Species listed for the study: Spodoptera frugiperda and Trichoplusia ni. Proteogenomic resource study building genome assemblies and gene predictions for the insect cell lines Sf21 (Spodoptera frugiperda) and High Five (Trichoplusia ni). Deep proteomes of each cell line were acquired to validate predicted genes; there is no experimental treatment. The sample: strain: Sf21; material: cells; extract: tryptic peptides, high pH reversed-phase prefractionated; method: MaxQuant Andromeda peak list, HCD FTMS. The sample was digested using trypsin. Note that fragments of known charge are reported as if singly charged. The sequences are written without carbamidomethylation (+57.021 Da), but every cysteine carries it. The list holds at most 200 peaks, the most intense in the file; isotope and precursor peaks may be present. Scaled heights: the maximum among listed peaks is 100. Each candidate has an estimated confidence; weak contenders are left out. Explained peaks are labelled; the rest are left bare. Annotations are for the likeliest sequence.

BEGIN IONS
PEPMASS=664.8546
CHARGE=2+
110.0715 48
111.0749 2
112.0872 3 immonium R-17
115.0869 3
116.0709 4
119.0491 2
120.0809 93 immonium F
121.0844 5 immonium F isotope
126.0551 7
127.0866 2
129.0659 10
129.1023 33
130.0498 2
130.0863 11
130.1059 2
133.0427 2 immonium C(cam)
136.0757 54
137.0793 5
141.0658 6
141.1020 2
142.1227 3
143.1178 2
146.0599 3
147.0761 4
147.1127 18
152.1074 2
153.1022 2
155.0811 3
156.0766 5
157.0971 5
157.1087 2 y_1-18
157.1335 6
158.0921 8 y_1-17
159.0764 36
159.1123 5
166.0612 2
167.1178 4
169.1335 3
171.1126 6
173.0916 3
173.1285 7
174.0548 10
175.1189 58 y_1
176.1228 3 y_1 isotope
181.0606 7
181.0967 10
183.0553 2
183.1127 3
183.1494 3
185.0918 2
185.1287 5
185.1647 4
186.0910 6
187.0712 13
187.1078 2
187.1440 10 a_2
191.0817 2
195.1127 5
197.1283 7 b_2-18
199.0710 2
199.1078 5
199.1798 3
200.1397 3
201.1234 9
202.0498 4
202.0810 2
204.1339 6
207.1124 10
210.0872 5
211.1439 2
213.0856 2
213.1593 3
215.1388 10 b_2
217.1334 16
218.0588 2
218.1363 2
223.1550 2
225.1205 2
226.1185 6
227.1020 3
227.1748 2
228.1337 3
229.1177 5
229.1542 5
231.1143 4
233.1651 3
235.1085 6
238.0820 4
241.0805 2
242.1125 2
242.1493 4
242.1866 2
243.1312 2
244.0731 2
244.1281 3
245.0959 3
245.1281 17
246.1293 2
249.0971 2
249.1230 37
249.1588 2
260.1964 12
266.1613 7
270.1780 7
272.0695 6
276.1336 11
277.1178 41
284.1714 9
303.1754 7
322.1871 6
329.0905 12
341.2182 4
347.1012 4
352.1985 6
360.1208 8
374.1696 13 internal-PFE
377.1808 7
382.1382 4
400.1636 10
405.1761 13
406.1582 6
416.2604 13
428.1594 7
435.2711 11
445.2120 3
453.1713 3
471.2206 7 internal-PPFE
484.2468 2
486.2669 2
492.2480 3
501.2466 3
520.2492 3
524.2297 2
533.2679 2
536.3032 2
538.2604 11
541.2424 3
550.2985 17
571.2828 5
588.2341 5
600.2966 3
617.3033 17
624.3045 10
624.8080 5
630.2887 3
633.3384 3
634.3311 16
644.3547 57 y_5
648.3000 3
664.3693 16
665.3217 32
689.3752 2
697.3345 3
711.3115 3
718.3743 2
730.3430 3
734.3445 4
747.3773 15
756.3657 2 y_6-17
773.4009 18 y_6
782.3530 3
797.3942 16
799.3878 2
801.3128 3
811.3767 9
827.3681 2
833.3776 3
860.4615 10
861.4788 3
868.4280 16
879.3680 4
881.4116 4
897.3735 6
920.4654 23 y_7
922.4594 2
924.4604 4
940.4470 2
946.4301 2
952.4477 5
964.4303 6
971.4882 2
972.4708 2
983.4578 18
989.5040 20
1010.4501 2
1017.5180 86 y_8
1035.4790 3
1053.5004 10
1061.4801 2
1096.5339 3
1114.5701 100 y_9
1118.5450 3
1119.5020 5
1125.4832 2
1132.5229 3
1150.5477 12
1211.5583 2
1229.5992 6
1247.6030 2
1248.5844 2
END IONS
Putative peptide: LTPPFEPCVLR
Match confidence: almost certain, 99%
Modifications: only the fixed ones; Chemical formula: C61H97N15O16S; Mass error: -0.9 ppm; Share of listed intensity explained: 30%